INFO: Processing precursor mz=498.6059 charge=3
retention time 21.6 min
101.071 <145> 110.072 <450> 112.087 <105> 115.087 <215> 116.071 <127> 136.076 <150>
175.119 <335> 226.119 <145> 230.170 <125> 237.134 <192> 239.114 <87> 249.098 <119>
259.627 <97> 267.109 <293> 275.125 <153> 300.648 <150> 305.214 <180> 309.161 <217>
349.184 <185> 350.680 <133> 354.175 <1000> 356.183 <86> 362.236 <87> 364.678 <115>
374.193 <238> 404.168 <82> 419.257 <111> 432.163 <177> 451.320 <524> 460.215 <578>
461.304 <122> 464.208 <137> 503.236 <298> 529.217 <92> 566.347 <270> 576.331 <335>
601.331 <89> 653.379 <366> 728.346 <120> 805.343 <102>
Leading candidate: VHHEPQLSDK[+304.2071] (confidence 99%)
Elemental formula: C59[13C]7H105N17[15N]2O20
Calculated mass: 1492.7959 Da
Matched intensity: 38%
Backbone bonds with an ion: 8 of 9
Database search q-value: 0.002
Taxon: Homo sapiens
Measured neutral mass: 1492.796 Da
Order not shown by the fragments: V1-H2
Annotated peaks:
101.071 <145>(Q immonium) 110.072 <450>(H immonium) 112.087 <105>(?) 115.087 <215>(?) 116.071 <127>(?) 136.076 <150>(?)
175.119 <335>(?) 226.119 <145>(?) 230.170 <125>(?) 237.134 <192>(b2) 239.114 <87>(?) 249.098 <119>(?)
259.627 <97>(?) 267.109 <293>(?) 275.125 <153>(?) 300.648 <150>(b5²⁺) 305.214 <180>(tag ion) 309.161 <217>(?)
349.184 <185>(?) 350.680 <133>(?) 354.175 <1000>(?) 356.183 <86>(b3-H2O) 362.236 <87>(?) 364.678 <115>(b6²⁺)
374.193 <238>(b3) 404.168 <82>(internal HHE) 419.257 <111>(?) 432.163 <177>(?) 451.320 <524>(y1) 460.215 <578>(?)
461.304 <122>(?) 464.208 <137>(?) 503.236 <298>(b4) 529.217 <92>(?) 566.347 <270>(y2) 576.331 <335>(?)
601.331 <89>(?) 653.379 <366>(y3) 728.346 <120>(b6) 805.343 <102>(?)

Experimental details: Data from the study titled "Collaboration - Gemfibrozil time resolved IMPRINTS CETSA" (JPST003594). The sample is from Homo sapiens. Sample details: strain: PC3; fraction: 18. Cleaved with trypsin. Precursors were fragmented using HCD; instrument: Q Exactive.